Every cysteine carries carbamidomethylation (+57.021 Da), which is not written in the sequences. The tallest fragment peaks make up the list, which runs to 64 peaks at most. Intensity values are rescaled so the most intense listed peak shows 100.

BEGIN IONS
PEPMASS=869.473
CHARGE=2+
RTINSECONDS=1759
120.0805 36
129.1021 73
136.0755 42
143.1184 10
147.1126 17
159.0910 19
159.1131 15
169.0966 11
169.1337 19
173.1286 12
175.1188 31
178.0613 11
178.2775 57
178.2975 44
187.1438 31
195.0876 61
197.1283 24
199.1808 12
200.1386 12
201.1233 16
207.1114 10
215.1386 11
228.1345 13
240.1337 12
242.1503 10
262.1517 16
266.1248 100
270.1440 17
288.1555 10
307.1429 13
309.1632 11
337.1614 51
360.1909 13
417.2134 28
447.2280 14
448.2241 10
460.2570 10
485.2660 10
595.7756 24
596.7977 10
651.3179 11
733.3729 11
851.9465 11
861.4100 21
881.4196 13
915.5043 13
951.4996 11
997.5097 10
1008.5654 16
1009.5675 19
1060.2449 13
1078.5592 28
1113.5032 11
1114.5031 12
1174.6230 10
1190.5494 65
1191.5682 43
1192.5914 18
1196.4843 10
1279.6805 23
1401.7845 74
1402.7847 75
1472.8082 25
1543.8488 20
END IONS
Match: GHAAPILYAVWVEVGR
Chance of being right: 90%
Chemical formula: C82H124N22O20; Theoretical neutral mass: 1736.9362 Da; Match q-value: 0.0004; Organism: Mus musculus; Observed mass: 1736.931 Da; Stretches of unproven order: G1-H2, P5-L7, A9-G15
Annotated peaks:
ion	m/z
immonium Y	136.08
immonium W	159.09
y1	175.12
b2	195.09
int AAP	240.13
b3	266.12
b4	337.16
y8	915.50
y9	1078.56
y10-17	1174.62
y12	1401.78
y12 M+1	1402.78
y14	1543.85

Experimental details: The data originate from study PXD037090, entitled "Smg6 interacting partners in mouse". Organism: Mus musculus. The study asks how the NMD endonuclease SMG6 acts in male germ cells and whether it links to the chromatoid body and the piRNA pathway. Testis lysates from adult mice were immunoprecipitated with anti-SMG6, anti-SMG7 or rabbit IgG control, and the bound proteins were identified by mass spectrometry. Experimental condition: material: chromatoid body from testis; genotype: Smg6 germ-cell conditional knockout (Ngn3-Cre); extract: DDX4 immunoprecipitation (chromatoid body isolation). Proteins were cut into peptides with trypsin. The instrument was LTQ Orbitrap Elite, and the fragmentation method was HCD.